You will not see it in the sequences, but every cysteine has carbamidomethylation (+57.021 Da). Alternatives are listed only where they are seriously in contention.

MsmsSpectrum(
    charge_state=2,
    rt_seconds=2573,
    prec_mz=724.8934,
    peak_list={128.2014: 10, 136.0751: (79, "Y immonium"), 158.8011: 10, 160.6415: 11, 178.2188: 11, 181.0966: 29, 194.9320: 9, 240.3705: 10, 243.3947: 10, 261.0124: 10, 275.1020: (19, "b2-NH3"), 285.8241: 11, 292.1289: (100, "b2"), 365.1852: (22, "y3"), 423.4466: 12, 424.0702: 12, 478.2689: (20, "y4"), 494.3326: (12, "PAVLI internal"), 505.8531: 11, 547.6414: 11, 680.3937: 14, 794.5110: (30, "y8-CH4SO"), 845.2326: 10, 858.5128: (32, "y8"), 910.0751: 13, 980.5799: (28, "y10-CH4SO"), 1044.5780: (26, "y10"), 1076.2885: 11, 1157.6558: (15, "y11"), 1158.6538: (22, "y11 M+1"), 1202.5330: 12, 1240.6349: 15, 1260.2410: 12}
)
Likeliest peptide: YQIADPAVLIM[Oxidation]AK
Match probability: 90%
Not ruled out: none
Calculated monoisotopic mass: 1447.7745 Da; Precursor error: -1.5 ppm; Bonds covered: 5 of 12; Species: Flavobacterium johnsoniae; Observed mass: 1447.772 Da; Order not shown by the fragments: Y1-Q2, A4-D5, P6-L9, M11-K13

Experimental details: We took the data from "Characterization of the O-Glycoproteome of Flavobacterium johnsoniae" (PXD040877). The origin of the sample is Flavobacterium johnsoniae UW101. Recorded for this sample: strain: UW101; extract: SDS-PAGE gel bands, trypsin digest. The peptides result from digestion with trypsin. The instrument used was Orbitrap Fusion Lumos.